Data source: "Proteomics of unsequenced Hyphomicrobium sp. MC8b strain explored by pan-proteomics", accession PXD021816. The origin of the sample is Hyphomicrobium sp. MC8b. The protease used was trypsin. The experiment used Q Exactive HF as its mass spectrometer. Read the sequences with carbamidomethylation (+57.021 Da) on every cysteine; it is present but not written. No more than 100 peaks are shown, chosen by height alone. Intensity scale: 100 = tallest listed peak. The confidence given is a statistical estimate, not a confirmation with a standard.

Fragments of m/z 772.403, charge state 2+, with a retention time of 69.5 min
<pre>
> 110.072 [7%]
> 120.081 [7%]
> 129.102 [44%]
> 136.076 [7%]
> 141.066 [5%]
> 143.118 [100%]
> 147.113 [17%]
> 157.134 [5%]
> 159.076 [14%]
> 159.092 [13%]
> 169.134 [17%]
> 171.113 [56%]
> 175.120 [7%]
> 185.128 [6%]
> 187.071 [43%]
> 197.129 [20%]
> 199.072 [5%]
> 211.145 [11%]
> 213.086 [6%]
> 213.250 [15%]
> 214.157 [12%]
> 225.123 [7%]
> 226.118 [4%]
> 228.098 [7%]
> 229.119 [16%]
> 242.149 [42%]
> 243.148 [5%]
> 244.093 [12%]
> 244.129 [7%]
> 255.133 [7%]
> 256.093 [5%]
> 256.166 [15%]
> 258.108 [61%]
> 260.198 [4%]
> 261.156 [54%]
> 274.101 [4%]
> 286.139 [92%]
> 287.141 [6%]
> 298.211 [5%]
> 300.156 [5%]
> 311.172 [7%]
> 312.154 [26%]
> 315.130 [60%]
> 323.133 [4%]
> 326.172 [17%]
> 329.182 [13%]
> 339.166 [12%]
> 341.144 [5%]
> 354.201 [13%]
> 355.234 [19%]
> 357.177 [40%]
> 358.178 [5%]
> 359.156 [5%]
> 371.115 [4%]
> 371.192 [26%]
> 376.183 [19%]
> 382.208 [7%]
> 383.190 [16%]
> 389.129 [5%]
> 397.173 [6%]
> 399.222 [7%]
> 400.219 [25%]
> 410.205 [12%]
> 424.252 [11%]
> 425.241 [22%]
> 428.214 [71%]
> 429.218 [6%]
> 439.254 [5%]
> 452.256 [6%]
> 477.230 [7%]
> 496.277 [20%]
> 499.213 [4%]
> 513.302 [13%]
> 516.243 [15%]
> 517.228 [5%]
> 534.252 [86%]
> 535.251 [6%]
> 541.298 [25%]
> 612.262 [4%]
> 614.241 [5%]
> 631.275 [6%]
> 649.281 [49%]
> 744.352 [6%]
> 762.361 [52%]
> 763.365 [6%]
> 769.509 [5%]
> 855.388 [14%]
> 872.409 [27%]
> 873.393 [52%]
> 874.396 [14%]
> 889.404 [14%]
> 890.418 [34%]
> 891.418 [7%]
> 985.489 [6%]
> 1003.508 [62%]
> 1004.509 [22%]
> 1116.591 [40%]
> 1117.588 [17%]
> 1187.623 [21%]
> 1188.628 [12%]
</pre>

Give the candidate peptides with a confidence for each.
GIDAALLQLDGTDNK
Estimated confidence: 99%

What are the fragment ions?
143.12: a(2), 286.14: b(3), 534.25: y(5), 428.21: b(5), 1003.51: y(9), 258.11: int DAA, 171.11: b(2), 261.16: y(2), 762.36: y(7), 873.39: y(8)-NH3, 649.28: y(6), 129.10: y(1)-H2O, 187.07: int DA, 242.15: int LQ, 357.18: b(4), 1116.59: y(10), 890.42: y(8), 872.41: y(8)-H2O, 371.19: int IDAA, 400.22: a(5), 541.30: b(6), 1004.51: y(9)+i, 1187.62: y(11), 376.18: y(3), 355.23: int LLQ, 147.11: y(1), 1117.59: y(10)+i, 229.12: int ID, 516.24: y(5)-H2O, 256.17: int AAL, 159.08: int GT, 874.40: y(8)-NH3+i, 329.18: a(4), 513.30: a(6), 410.21: b(5)-H2O, 1188.63: y(11)+i, 214.16: int LQ-CO, 339.17: b(4)-H2O, 477.23: y(4), 891.42: y(8)+i, 244.13: y(2)-NH3, 429.22: b(5)+i, 985.49: y(9)-H2O, 744.35: y(7)-H2O, 763.37: y(7)+i, 535.25: y(5)+i, 287.14: b(3)+i, 185.13: int AL, 298.21: int ALL, 359.16: y(3)-NH3, 358.18: b(4)+i, 300.16: int IDA, 141.07: int GT-H2O, 517.23: y(5)-NH3, 389.13: int DGTD, 157.13: int AL-CO, 256.09: int DGT-H2O, 274.10: int DGT

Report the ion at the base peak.
Ion: a(2). m/z: 143.118. Corresponds to the first 2 residues (GI), charge 1+, minus CO.